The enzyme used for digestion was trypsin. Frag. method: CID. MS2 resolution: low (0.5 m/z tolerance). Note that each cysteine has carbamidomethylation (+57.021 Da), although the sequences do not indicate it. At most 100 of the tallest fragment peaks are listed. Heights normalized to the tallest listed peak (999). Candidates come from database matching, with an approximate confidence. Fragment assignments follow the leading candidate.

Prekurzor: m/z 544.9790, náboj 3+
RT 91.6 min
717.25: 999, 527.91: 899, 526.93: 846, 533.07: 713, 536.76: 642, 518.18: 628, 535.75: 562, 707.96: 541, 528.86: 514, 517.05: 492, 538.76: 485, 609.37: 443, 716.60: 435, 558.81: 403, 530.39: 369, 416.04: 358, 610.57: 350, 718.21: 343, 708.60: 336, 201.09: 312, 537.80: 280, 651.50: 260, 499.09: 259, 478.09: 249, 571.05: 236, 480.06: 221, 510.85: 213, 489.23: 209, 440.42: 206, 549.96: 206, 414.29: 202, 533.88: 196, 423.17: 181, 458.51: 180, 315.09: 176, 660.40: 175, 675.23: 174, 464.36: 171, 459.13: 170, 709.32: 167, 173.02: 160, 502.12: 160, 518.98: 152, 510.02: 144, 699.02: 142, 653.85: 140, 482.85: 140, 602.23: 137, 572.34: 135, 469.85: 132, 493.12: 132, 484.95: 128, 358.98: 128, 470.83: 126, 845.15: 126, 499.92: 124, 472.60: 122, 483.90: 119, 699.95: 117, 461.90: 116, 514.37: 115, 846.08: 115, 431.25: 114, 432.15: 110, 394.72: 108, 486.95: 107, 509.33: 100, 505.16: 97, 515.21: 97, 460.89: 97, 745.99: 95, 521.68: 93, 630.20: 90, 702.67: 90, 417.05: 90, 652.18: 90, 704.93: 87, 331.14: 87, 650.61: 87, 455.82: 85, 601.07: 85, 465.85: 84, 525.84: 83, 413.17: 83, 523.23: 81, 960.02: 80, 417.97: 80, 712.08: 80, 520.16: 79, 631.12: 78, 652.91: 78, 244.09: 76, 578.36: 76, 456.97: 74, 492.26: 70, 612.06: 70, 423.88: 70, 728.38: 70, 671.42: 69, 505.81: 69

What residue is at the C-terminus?
Lysine, written K.

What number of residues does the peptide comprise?
15 residues in total.

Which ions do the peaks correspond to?
173.02 [a2], 201.09 [b2], 315.09 [y3], 358.98 [y7^2], 394.72 [b7^2], 413.17 [b4], 416.04 [y4], 417.05 [y4 13C], 423.17 [y8^2], 458.51 [b8^2], 502.12 [b9^2], 517.05 [y5], 538.76 [parent-H2O^3], 558.81 [b10^2], 609.37 [b11^2], 612.06 [y6-H2O], 630.20 [y6], 660.40 [y12^2], 675.23 [b6], 708.60 [b13^2], 716.60 [y13^2], 717.25 [y7], 718.21 [y7 13C]

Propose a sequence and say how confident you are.
* SIIVDFIQSLTTPAK, probability 99%

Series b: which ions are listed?
b2, b4, b6, b7, b8, b9, b10, b11 and b13.

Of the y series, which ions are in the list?
y3, y4, y5, y6, y7, y8, y12 and y13.

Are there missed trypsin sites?
None present.